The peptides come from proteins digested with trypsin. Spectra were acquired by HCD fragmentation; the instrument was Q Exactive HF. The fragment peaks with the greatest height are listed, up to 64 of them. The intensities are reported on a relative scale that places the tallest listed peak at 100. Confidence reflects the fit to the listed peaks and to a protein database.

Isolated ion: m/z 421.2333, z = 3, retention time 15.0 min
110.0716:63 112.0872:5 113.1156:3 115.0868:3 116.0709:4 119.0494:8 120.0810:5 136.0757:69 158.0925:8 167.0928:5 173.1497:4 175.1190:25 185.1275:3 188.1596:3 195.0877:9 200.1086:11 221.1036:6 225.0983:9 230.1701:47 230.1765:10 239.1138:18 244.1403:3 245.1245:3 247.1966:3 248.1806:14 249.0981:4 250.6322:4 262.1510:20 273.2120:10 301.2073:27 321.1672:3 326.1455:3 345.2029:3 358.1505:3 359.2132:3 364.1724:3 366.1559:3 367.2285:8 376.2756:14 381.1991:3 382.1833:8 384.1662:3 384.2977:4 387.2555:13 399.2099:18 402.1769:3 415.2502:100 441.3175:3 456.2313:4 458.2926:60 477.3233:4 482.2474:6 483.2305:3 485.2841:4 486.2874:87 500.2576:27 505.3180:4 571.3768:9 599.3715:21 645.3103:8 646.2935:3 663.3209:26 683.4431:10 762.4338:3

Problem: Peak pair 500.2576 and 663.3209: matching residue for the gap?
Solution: The gap comes to 163.0633. The residue that fits is tyrosine (Y), residue mass 163.0633.

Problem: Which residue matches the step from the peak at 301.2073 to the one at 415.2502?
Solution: With a residue mass of 114.0429, asparagine (N) matches the gap of 114.0429.

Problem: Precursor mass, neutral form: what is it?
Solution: It is 1260.678 Da, since (m/z − 1.00728) × 3 gives that value.

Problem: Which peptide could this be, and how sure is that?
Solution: (tmt)-ANALYTHSR
How sure: very high

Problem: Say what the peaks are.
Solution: 110.0716 is imm. H, 112.0872 is imm. R-NH3, 136.0757 is imm. Y, 158.0925 is y(1)-NH3, 175.1190 is y(1), 185.1275 is int(AL), 200.1086 is y(3)++, 221.1036 is int(TH-H2O), 225.0983 is int(HS), 230.1701 is whole tag, 239.1138 is int(TH), 244.1403 is y(2)-H2O, 245.1245 is y(2)-NH3, 250.6322 is y(4)++, 262.1510 is y(2), 273.2120 is a(1), 301.2073 is b(1), 321.1672 is y(8)+++, 326.1455 is int(THS), 381.1991 is y(3)-H2O, 382.1833 is y(3)-NH3, 384.1662 is int(YTH-H2O), 387.2555 is a(2), 399.2099 is y(3), 402.1769 is int(YTH), 415.2502 is b(2), 458.2926 is a(3), 482.2474 is y(4)-H2O, 483.2305 is y(4)-NH3, 486.2874 is b(3), 500.2576 is y(4), 571.3768 is a(4), 599.3715 is b(4), 645.3103 is y(5)-H2O, 646.2935 is y(5)-NH3, 663.3209 is y(5), 762.4338 is b(5)